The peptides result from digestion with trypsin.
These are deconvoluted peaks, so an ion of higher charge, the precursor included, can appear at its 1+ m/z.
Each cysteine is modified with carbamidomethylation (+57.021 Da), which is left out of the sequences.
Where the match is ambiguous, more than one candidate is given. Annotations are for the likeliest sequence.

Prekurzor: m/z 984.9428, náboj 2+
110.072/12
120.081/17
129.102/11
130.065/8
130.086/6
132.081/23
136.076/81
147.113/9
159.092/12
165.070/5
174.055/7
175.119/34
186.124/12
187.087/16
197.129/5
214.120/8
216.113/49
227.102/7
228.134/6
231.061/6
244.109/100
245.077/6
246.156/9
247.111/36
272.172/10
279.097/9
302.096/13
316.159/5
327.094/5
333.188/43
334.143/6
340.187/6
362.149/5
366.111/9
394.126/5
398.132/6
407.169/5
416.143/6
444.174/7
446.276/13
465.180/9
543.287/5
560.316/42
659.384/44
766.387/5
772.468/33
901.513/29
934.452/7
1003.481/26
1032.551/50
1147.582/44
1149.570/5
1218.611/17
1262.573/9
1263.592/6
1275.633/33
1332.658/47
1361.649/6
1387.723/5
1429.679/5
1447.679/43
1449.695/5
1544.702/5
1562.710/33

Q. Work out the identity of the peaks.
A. imm. Y (136.08), imm. W (159.09), y(1)+ (175.12), int VN-CO (186.12), int VN (214.12), a(2)+ (216.11), int NI (228.13), int DN[+0.9840] (231.06), b(2)+ (244.11), y(2)+ (246.16), int YD (279.10), y(3)-NH3+ (316.16), y(3)+ (333.19), int YDN[+0.9840] (394.13), b(3)+ (407.17), y(4)+ (446.28), int WYD (465.18), y(5)-NH3+ (543.29), y(5)+ (560.32), y(6)+ (659.38), y(7)+ (772.47), y(8)+ (901.51), y(9)+ (1032.55), y(10)+ (1147.58), y(11)+ (1218.61), y(12)+ (1275.63), y(13)+ (1332.66), y(14)-H2O+ (1429.68), y(14)+ (1447.68), y(15)-H2O+ (1544.70), y(15)+ (1562.71)

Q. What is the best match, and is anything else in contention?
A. GWYDN[+0.9840]GGADMEIVNISAR
ID confidence: firm, 99%
Alternative assignments: -

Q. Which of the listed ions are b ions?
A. b2 and b3.

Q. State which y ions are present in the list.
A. y1, y2, y3, y4, y5, y6, y7, y8, y9, y10, y11, y12, y13, y14 and y15.